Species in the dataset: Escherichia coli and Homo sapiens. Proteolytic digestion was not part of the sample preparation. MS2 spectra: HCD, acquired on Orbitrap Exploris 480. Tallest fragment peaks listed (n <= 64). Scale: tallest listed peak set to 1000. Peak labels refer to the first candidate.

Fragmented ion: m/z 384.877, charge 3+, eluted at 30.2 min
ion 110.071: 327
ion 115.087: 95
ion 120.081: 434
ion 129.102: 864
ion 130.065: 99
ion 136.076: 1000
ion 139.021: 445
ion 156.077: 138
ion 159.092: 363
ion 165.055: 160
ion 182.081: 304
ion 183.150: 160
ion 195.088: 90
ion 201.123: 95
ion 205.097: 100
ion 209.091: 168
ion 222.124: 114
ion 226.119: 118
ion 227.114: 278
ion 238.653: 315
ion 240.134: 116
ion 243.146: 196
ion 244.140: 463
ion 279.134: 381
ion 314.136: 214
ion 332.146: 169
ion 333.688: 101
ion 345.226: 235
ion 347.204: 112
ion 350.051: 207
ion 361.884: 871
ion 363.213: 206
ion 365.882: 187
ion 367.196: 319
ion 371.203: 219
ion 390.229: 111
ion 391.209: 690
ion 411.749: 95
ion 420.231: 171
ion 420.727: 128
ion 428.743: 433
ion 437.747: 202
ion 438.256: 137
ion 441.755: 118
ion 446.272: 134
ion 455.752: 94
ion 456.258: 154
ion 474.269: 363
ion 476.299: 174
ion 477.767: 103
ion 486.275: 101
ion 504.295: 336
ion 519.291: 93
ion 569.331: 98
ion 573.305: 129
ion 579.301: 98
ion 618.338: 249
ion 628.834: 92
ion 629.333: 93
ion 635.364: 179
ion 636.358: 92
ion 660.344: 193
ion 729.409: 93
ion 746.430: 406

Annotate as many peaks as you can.
182.081 [y1+ +Y], 279.134 [y2+ +P], 244.140 [b2+ +SR], 391.209 [b3+ +F], 504.295 [b4+ +L], 618.338 [b5+ +N], 746.430 [b6+ +K], 437.747 [b7++ +Q], 486.275 [b8++ +P], 227.114 [b2-NH3+], 729.409 [b6-NH3+], 428.743 [b7-H2O++], 477.767 [b8-NH3++], 363.213 [a3+], 476.299 [a4+], 371.203 [int NKQ], 120.081 [immonium F], 136.076 [immonium Y]

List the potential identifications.
SRFLNKQPY
Conf.: very strong, 99%